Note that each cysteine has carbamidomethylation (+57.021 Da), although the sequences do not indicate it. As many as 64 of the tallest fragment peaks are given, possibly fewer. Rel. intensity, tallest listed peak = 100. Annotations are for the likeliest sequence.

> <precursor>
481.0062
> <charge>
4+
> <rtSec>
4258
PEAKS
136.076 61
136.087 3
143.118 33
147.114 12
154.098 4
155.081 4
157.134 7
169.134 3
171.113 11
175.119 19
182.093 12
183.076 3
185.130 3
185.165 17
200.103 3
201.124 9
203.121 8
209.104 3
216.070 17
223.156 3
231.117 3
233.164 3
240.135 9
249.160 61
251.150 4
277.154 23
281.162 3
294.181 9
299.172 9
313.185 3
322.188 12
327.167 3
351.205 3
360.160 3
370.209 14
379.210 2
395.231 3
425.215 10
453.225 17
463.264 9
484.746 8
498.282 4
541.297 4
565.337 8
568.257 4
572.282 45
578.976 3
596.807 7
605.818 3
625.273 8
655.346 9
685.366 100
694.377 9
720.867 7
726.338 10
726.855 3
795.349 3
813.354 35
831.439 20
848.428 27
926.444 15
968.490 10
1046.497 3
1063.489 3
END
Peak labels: 175.119 = y_1 +R | 322.188 = y_2 +F | 453.225 = y_3 +M | 568.257 = y_4 +D | 625.273 = y_5 +G | 726.338 = y_6 +T | 813.354 = y_7 +S | 926.444 = y_8 +I | 1063.489 = y_9 +H | 498.282 = b_9²⁺ | 795.349 = y_7-H2O | 185.165 = a_2
Putative peptide: IVEKFGLAHISTGDMFR (confident)
Elemental formula: C87H137N23O24S | Calculated mass: 1919.9928 Da | Protein's organism: Streptococcus mutans | Neutral mass: 1919.996 Da | Order not fixed by the main ion series: I1-A8
Probably mixed in: AVQAIMVELHHEGLTFK, 4+, precursor 481.51. Ions: 147.114 = y_1 | 171.113 = b_2 | 294.181 = y_2 | 299.172 = b_3 | 370.209 = b_4 | 395.231 = y_3 | 565.337 = y_5 | 694.377 = y_6 | 831.439 = y_7 | 968.490 = y_8

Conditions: Sample origin: Streptococcus mutans serotype C. Sample details: material: cytoplasmic membrane; medium: Terleckyj defined medium; genotype: srtA deletion. The proteins were cleaved with trypsin. The mass spectrometer was Q Exactive HF.